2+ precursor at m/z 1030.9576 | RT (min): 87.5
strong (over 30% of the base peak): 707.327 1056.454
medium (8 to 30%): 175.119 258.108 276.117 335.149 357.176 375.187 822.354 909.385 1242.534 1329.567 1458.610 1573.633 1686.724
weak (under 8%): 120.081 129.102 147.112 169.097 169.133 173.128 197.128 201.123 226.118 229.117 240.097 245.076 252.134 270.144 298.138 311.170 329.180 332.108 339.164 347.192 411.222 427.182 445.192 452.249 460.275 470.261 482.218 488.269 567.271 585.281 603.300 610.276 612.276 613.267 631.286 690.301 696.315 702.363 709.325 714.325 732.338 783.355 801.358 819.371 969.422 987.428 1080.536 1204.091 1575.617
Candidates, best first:
#1 SSTVLDESWFSDPQFC(+57.02)R, probability 99%
Precursor mass error: +3.0 ppm
Matched intensity: 84%
Cleavages seen: 15 of 16
Observed mass: 2059.901 Da
Residues the ladder does not order: S2-T3
Fragment annotation: 120.081 immonium F; 173.128 TV-CO internal; 175.119 y1+; 201.123 TV internal; 226.118 PQ internal; 229.117 LD internal; 245.076 DE internal; 258.108 b3-H2O+; 276.117 b3+; 332.108 DES internal; 335.149 y2+; 347.192 a4+; 357.176 b4-H2O+; 375.187 b4+; 445.192 LDES internal; 460.275 a5+; 470.261 b5-H2O+; 482.218 y3+; 488.269 b5+; 585.281 b6-H2O+; 603.300 b6+; 610.276 y4+; 690.301 y5-NH3+; 707.327 y5+; 714.325 b7-H2O+; 732.338 b7+; 801.358 b8-H2O+; 819.371 b8+; 822.354 y6+; 909.385 y7+; 987.428 y16++; 1056.454 y8+; 1242.534 y9+; 1329.567 y10+; 1458.610 y11+; 1573.633 y12+; 1686.724 y13+

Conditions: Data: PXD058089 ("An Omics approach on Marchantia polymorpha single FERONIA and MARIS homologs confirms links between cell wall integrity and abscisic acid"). The sample material stems from Marchantia polymorpha. Sample conditions: run type: fraction series; material: thallus with rhizoids; pooled conditions: Tak-1, Tak-2, Mpfer-1, Mpmri-1; extract: strong cation exchange fractionation; fraction: SCX fraction 6. Enzyme used for proteolysis: trypsin. Instrument: Q Exactive Plus, HCD.